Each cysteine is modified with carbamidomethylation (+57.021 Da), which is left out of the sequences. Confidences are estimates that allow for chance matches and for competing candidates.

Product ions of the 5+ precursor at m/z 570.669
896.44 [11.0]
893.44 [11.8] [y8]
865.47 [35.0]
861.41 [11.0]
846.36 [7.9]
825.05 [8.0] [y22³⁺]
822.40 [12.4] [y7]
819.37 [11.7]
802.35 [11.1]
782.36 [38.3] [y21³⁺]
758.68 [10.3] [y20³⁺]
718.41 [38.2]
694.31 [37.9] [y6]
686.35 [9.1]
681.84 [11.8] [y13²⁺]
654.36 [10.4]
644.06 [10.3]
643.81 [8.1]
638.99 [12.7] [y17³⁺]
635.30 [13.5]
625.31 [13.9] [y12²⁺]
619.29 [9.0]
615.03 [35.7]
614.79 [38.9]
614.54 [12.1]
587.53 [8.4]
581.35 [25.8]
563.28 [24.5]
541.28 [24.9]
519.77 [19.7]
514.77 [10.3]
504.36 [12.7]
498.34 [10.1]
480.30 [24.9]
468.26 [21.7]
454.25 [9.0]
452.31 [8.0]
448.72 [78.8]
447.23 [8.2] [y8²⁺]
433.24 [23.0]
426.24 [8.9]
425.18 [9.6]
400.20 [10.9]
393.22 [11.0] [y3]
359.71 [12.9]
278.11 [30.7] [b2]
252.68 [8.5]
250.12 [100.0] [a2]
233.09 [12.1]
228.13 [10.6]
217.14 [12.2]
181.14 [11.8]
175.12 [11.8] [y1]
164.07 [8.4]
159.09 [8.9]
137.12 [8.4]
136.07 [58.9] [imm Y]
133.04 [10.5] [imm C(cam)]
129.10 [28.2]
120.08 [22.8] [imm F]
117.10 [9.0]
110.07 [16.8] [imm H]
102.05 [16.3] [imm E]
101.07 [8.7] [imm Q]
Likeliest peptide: NYVQADEDCRHVLGEGLAKGEDAFR - 0.99
Calculated monoisotopic mass: 2848.3199 Da; Share of listed intensity explained: 38%; Cleavages seen: 12 of 24; Protein match: Probable helicase with zinc finger domain (HELZ, P42694); Position in protein: 72-96; Precursor neutral mass: 2848.309 Da; Order taken from the database: N1-Y2, D6-D8, C9-V12, G14-L17, G20-D22, A23-F24

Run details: The sample derives from Homo sapiens. Experimental condition: extract: whole proteome; method: triplex SILAC (light/medium/heavy), basic reversed-phase fractionation, Q Exactive; silac mix: light lenalidomide 1 uM, medium lenalidomide 10 uM, heavy DMSO; fraction: 22. Protein digestion was performed with trypsin. Fragmentation used: HCD.